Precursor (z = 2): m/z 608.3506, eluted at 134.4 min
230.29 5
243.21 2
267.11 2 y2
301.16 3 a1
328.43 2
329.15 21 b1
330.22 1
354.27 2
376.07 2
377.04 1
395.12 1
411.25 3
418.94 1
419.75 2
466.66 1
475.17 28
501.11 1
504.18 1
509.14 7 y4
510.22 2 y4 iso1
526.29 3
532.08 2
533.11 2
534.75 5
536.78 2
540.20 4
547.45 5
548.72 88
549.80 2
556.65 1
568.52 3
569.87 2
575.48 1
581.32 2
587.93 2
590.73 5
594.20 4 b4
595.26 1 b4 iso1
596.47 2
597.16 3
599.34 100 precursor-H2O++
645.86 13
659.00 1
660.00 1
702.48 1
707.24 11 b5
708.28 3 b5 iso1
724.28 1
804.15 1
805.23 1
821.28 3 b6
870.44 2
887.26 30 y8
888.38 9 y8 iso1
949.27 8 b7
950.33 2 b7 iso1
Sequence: [TMT6plex]-VPPAINQFT (high, 99%)
Mods: a TMT 6/10/11-plex tag on the N-terminus; Chemical formula: C54[13C]4H91N12[15N]O15; Matched intensity: 50%; Backbone bonds with an ion: 5 of 8; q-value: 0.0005; Source protein: Large ribosomal subunit protein eL8 (RPL7A, P62424); Taxon: Homo sapiens; Observed mass: 1214.687 Da

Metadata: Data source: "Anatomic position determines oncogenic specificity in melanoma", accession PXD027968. Derived from Homo sapiens. Proteins were proteolysed with trypsin. Mass spectrometer Orbitrap Fusion Lumos, fragmentation CID. MS2 resolution: low (0.5 m/z tolerance).